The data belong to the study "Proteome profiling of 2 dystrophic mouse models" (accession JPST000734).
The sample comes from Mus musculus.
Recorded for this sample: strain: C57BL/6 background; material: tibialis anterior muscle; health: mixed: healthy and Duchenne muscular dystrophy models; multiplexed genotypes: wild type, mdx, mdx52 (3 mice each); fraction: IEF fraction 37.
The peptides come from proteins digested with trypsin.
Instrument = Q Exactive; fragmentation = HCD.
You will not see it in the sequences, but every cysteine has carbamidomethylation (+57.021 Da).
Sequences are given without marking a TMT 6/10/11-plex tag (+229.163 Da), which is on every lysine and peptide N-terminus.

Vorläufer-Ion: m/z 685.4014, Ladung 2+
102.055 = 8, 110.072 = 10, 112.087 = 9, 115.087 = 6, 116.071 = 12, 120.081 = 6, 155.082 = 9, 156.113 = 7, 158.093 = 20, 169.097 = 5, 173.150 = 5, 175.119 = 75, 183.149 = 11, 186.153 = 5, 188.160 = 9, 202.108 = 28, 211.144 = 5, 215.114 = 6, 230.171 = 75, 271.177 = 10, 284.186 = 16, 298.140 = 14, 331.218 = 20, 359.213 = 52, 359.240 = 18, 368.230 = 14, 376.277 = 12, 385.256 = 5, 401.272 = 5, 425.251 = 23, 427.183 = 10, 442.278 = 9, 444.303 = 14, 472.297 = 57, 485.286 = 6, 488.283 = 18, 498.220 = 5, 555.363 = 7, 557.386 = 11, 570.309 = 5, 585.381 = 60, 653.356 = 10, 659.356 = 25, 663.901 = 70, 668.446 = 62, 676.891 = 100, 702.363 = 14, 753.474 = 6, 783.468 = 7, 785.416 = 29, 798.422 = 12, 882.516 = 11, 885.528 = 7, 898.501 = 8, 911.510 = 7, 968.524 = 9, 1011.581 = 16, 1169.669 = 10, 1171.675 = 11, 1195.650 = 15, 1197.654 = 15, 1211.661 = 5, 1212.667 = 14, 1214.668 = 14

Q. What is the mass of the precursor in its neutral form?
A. From (m/z − 1.00728) × 2 we get 1368.788 Da.

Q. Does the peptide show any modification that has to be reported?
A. No, nothing to report.

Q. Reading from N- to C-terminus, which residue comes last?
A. Arginine (R).

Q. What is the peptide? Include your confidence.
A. ELIPAEEALR (0.99)

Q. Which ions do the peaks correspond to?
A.
- 175.119: y1
- 359.240: y3
- 488.283: y4
- 785.416: y7
- 898.501: y8
- 1011.581: y9
- 359.213: b1
- 472.297: b2
- 585.381: b3
- 753.474: b5
- 882.516: b6
- 158.093: y1-NH3
- 271.177: y2-NH3
- 331.218: a1
- 444.303: a2
- 557.386: a3
- 676.891: precursor-NH3(2+)
- 169.097: internal-PA
- 183.149: internal-IP-CO
- 211.144: internal-IP
- 298.140: internal-PAE
- 427.183: internal-PAEE
- 498.220: internal-PAEEA
- 102.055: immonium E
- 112.087: immonium R-NH3
- 230.171: whole tag

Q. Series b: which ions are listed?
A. b1, b2, b3, b5 and b6.

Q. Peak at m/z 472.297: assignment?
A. The ion b2 gives the peak at m/z 472.297; it corresponds to the first 2 residues (EL), charge 1+.

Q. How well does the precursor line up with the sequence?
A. m/z calculated: 685.3981. Resulting error: +4.9 ppm.

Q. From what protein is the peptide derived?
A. Plectin (Plec, Q9QXS1), residues 3933 to 3942.